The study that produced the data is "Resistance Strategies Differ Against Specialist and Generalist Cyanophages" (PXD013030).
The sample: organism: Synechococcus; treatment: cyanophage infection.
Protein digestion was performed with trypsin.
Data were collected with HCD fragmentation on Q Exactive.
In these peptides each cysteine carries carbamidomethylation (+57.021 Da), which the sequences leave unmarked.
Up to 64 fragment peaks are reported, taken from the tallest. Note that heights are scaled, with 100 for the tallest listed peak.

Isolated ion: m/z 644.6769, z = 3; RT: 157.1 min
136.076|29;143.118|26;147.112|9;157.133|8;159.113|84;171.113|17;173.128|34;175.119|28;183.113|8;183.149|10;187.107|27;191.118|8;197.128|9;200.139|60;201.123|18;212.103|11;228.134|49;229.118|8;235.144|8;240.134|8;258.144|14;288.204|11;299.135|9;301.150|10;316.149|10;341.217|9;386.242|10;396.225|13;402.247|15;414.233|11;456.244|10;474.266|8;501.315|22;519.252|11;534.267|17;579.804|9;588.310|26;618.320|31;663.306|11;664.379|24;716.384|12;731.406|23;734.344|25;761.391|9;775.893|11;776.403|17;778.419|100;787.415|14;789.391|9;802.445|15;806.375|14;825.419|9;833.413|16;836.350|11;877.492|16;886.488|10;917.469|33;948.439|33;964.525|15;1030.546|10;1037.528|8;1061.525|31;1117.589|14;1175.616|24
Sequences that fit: {"SVGGIITEPNSVNYVNLR": "firm"}
Mods: none
Chemical formula: C84H138N24O28
Precursor error: -1.2 ppm
Explained intensity: 58%
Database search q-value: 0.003
Fragment matches: 136.08 -> imm Y, 143.12 -> int(GI-CO), 159.11 -> a2, 171.11 -> int(GI), 175.12 -> y1, 187.11 -> b2, 200.14 -> int(NL-CO), 212.10 -> int(PN), 228.13 -> int(NL), 288.20 -> y2, 299.14 -> int(PNS), 301.15 -> b4, 341.22 -> int(GGII), 386.24 -> a5, 396.23 -> b5-H2O, 402.25 -> y3, 414.23 -> b5, 501.32 -> y4, 579.80 -> y10-NH3^2, 588.31 -> y10^2, 664.38 -> y5, 761.39 -> y6-NH3, 778.42 -> y6, 877.49 -> y7, 964.53 -> y8, 1037.53 -> b11-H2O, 1061.53 -> y9-NH3, 1175.62 -> y10